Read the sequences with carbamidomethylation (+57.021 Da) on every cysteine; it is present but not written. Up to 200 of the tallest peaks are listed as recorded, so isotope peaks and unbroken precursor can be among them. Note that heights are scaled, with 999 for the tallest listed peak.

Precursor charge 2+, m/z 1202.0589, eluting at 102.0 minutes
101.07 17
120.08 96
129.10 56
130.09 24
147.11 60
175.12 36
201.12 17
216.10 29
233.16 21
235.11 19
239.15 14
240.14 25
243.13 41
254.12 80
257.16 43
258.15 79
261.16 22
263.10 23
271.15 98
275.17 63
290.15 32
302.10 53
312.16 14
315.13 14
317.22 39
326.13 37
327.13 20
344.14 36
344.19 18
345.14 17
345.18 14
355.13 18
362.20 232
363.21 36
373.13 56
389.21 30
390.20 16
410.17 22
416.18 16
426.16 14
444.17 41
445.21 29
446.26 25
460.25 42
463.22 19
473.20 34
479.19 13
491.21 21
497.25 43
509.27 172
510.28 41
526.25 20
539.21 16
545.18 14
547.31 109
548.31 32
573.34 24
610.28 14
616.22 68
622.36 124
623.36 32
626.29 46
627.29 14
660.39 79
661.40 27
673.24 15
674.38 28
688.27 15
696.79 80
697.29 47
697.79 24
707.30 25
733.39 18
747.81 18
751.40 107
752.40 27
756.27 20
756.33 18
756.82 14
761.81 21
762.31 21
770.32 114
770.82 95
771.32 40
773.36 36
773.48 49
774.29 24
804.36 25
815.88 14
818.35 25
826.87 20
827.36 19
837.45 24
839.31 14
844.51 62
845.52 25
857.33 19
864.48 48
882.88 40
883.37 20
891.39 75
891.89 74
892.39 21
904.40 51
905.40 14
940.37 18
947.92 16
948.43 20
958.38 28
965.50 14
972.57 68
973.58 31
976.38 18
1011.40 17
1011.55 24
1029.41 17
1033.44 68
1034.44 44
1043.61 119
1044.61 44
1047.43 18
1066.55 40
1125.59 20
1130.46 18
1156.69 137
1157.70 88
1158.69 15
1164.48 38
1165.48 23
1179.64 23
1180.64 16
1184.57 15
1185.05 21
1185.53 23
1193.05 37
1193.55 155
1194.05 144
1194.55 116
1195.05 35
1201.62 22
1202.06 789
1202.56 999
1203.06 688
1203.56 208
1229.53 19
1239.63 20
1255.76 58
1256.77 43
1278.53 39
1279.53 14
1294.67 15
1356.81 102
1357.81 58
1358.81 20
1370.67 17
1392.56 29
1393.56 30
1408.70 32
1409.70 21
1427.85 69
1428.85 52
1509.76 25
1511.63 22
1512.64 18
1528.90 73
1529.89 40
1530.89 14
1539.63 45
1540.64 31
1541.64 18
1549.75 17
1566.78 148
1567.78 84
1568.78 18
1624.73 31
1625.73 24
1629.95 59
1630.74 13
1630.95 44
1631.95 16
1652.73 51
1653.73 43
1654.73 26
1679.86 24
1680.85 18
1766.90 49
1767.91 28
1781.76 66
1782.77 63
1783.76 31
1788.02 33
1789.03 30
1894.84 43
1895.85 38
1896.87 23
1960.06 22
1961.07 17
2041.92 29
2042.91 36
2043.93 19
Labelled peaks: {"1202.56": "parent²⁺ isotope", "1202.06": "parent²⁺", "1203.06": "parent²⁺ 2nd isotope", "362.20": "y(3)", "1203.56": "parent²⁺ 3rd isotope", "509.27": "y(4)", "1193.55": "parent-NH3²⁺", "1194.05": "parent-NH3²⁺ isotope", "622.36": "y(5)", "1194.55": "parent-NH3²⁺ 2nd isotope", "770.32": "b(12)²⁺", "751.40": "y(6)", "271.15": "b(2)", "120.08": "imm(F)", "770.82": "b(12)²⁺ isotope", "696.79": "b(11)²⁺", "254.12": "b(2)-NH3", "258.15": "y(2)-NH3", "891.39": "b(14)²⁺", "891.89": "b(14)²⁺ isotope", "1033.44": "b(8)", "1781.76": "b(14)", "275.17": "y(2)", "1782.77": "b(14) isotope", "147.11": "y(1)", "129.10": "y(1)-H2O", "1652.73": "b(13)", "904.40": "b(7)", "864.48": "y(7)", "697.29": "b(11)²⁺ isotope", "626.29": "b(5)", "1539.63": "b(12)", "1034.44": "b(8) isotope", "257.16": "y(2)-H2O", "497.25": "b(4)", "1653.73": "b(13) isotope", "1894.84": "b(15)", "510.28": "y(4) isotope", "243.13": "internal IE", "882.88": "b(14)-NH3²⁺", "771.32": "b(12)²⁺ 2nd isotope", "1278.53": "b(10)", "1895.85": "b(15) isotope", "1164.48": "b(9)", "1193.05": "parent-H2O²⁺", "363.21": "y(3) isotope", "773.36": "b(6)", "2042.91": "b(16) isotope", "1195.05": "parent-NH3²⁺ 3rd isotope", "623.36": "y(5) isotope", "1624.73": "a(13)", "1783.76": "b(14) 2nd isotope", "1540.64": "b(12) isotope", "1393.56": "b(11) isotope", "216.10": "internal SQ", "2041.92": "b(16)", "1392.56": "b(11)", "752.40": "y(6) isotope", "1654.73": "b(13) 2nd isotope", "818.35": "b(13)-NH3²⁺", "697.79": "b(11)²⁺ 2nd isotope", "130.09": "y(1)-NH3", "1625.73": "a(13) isotope", "1011.55": "y(8)", "1896.87": "b(15) 2nd isotope", "1165.48": "b(9) isotope", "261.16": "internal FI", "1511.63": "a(12)", "233.16": "internal FI-CO", "761.81": "b(12)-NH3²⁺", "892.39": "b(14)²⁺ 2nd isotope", "762.31": "b(12)-NH3²⁺ isotope", "948.43": "b(15)²⁺ isotope", "1239.63": "y(10)", "1125.59": "y(9)", "826.87": "b(13)²⁺", "883.37": "b(14)-NH3²⁺ isotope", "2043.93": "b(16) 2nd isotope", "235.11": "internal FS", "827.36": "b(13)²⁺ isotope", "1541.64": "b(12) 2nd isotope", "733.39": "y(6)-H2O", "1512.64": "a(12) isotope", "344.19": "y(3)-H2O", "756.33": "b(6)-NH3", "1370.67": "y(11)", "101.07": "imm(Q)", "947.92": "b(15)²⁺", "390.20": "internal FIE", "688.27": "b(11)-NH3²⁺", "345.18": "y(3)-NH3", "905.40": "b(7) isotope", "815.88": "y(13)²⁺", "1279.53": "b(10) isotope", "627.29": "b(5) isotope"}
Leading candidate: NRPEEFMEMNNFIELFSQK
Est. probability: 99%
Calculated mass: 2402.1035 Da
Error: -0.1 ppm
Explained intensity: 66%
Backbone bonds with an ion: 16 of 18
Taxon: Homo sapiens

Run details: The sample comes from Homo sapiens. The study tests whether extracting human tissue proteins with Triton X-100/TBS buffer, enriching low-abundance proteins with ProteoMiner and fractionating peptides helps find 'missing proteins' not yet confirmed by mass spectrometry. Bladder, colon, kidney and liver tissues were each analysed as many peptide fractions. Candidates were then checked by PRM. The sample: material: kidney tissue; method: LC-MS/MS, Q Exactive HF. Digest: trypsin. Note that fragmentation was by HCD.